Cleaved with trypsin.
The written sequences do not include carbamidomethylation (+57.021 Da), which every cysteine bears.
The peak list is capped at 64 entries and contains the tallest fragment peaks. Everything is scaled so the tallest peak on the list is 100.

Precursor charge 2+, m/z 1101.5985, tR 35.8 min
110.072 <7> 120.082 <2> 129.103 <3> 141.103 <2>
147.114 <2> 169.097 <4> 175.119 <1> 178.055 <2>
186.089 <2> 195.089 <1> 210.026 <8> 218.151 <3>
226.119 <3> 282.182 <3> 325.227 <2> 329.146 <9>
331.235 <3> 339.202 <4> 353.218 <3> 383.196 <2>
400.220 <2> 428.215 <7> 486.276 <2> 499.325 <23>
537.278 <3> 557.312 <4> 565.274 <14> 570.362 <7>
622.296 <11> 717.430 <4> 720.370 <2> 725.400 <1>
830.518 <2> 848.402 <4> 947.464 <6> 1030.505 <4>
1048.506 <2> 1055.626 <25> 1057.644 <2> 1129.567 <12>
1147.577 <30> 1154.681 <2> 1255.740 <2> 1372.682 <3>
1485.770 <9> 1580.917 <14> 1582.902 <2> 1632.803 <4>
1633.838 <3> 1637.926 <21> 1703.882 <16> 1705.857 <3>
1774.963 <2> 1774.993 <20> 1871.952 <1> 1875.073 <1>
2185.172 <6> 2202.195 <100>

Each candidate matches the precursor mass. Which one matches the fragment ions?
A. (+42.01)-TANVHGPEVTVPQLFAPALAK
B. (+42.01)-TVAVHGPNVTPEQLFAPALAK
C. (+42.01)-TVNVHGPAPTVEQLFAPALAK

A, peptide (+42.01)-TANVHGPEVTVPQLFAPALAK. Number of matched b and y ions: 23 for A, 11 for B and 11 for C.

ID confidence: confident, 99%
Assigned peaks: {"110.072": "Imm-H", "120.082": "Imm-F", "129.103": "y1-18", "141.103": "int(AP-28)", "147.114": "y1", "169.097": "int(AP)", "186.089": "int(AN)", "195.089": "int(HG)", "218.151": "y2", "226.119": "int(PQ)", "282.182": "int(PAL)", "329.146": "b3", "331.235": "y3", "339.202": "int(PQL)", "353.218": "int(APAL)", "383.196": "int(GPEV)", "400.220": "a4", "428.215": "b4", "486.276": "int(PQLF)", "499.325": "y5", "537.278": "a5", "557.312": "int(PQLFA)", "565.274": "b5", "570.362": "y6", "622.296": "b6", "717.430": "y7", "830.518": "y8", "947.464": "b9", "1030.505": "b10-18", "1048.506": "b10", "1055.626": "y10", "1129.567": "b11-18", "1147.577": "b11", "1255.740": "y12", "1372.682": "b13", "1485.770": "b14", "1580.917": "y15", "1637.926": "y16", "1703.882": "b16", "1774.993": "y17", "1871.952": "b18", "2202.195": "parent"}